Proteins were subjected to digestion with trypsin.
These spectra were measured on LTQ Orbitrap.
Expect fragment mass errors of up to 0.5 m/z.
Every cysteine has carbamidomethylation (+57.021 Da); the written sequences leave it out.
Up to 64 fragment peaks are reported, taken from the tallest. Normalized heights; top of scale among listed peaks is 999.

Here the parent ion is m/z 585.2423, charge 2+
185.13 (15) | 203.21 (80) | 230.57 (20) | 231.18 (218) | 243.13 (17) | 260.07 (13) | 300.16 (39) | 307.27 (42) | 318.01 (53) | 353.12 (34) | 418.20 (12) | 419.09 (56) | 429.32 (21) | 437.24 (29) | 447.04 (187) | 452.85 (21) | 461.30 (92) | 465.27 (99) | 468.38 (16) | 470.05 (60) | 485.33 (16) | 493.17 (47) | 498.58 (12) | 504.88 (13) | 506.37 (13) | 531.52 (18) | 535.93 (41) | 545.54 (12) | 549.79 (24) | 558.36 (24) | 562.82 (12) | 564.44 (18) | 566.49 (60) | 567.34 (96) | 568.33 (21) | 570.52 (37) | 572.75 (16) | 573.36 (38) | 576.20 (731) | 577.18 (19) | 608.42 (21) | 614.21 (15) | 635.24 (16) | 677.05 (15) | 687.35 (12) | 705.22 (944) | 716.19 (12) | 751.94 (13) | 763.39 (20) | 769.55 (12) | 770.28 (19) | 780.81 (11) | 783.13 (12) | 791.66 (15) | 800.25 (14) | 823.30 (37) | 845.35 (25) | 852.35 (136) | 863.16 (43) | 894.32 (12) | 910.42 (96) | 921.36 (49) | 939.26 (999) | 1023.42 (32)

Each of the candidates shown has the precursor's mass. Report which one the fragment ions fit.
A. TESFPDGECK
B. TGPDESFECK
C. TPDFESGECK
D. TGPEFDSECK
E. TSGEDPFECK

Select A (TESFPDGECK). The number of matched b and y ions is 14 for A, 4 for B, 6 for C, 4 for D and 3 for E.

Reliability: 0.99
Annotation: 939.26 -> y8; 705.22 -> y6; 576.20 -> prec-H2O++; 231.18 -> b2; 447.04 -> b4-H2O; 852.35 -> y7; 465.27 -> b4; 461.30 -> y8-H2O++; 203.21 -> a2; 419.09 -> y3-NH3; 318.01 -> b3; 921.36 -> y8-H2O; 493.17 -> y4; 863.16 -> b8; 307.27 -> y2; 300.16 -> b3-H2O; 353.12 -> y6++; 1023.42 -> b9; 437.24 -> a4; 845.35 -> b8-H2O